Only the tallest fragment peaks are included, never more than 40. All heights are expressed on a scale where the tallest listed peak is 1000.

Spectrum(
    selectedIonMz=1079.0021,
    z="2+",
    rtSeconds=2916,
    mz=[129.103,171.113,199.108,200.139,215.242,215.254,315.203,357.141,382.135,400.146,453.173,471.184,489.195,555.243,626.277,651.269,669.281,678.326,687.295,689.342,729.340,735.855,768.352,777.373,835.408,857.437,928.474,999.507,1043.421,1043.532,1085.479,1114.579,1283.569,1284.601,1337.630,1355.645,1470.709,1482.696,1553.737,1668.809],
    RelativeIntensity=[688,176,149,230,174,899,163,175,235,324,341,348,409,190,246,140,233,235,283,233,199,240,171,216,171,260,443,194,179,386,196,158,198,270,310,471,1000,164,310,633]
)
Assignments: 315.203 y3 | 1043.532 y11 | 1114.579 y12 | 1470.709 y16 | 735.855 y16^2+ | 1668.809 y18 | 489.195 b6 | 687.295 b8 | 1043.421 b12 | 857.437 y9-18 | 928.474 y10-18 | 1355.645 y15-18 | 678.326 y15-18^2+ | 1553.737 y17-18 | 777.373 y17-18^2+ | 400.146 b5-18 | 471.184 b6-18 | 669.281 b8-18 | 171.113 internal-PT-28 | 199.108 internal-PT | 200.139 internal-AK | 357.141 internal-PSGD | 555.243 internal-PTPSGD
Interpretation: GGSTDAPTPSGDAPAATTTDAKAP
Confidence: 0.60
Close rivals: none
Neutral mass: 2155.990 Da

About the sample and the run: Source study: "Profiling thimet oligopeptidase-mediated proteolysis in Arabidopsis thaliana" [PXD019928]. The origin of the sample is Arabidopsis thaliana. Leaves ground in liquid N2, extracted with 10% TCA in acetone; peptides isolated by SCX SPE, desalted on C18; nanoLC on HSS T3 C18, 5-40% acetonitrile gradient; Q Exactive HF-X positive mode, top-20 DDA HCD. Sample conditions: strain: Col-0; material: leaf (rosette); time: 6 weeks; extract: TCA/acetone extract, SCX peptide enrichment. Protein digestion was performed with trypsin. MS used: Q Exactive HF-X.